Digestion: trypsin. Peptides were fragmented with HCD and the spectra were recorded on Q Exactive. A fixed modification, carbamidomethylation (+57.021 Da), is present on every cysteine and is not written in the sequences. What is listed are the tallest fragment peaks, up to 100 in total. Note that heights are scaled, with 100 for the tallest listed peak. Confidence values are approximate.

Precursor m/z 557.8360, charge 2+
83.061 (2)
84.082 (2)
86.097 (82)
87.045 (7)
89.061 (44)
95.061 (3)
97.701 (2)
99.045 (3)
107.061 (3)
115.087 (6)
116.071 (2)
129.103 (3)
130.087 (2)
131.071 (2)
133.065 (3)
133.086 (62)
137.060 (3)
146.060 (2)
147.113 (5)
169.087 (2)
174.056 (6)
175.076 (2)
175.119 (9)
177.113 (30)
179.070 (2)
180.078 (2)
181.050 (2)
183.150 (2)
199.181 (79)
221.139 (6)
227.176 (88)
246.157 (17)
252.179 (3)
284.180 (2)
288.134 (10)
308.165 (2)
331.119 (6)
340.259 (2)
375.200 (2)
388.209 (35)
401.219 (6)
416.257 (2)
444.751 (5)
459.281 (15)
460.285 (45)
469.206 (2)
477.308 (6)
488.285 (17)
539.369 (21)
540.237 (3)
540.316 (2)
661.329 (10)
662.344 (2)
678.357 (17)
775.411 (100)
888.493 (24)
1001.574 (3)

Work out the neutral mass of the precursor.
1113.657 Da [(m/z − 1.00728) × 2].

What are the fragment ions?
175.119  y1 +R
246.157  y2 +A
375.200  y3 +E
488.285  y4 +L
678.357  y5 +W[+3.9949]
775.411  y6 +P
388.209  y6++
888.493  y7 +L
444.751  y7++
1001.574  y8 +L
227.176  b2 +LL
340.259  b3 +L
661.329  y5-NH3
199.181  a2
288.134  internal PW[+3.9949]
401.219  internal LPW[+3.9949]
86.097  imm. L/I

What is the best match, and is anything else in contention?
LLLPW[+3.9949]LEAR
Confidence: 90%

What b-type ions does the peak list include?
b2 and b3.

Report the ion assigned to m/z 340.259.
Peak at m/z 340.259, assigned b3: the first 3 residues (LLL), charge 1+.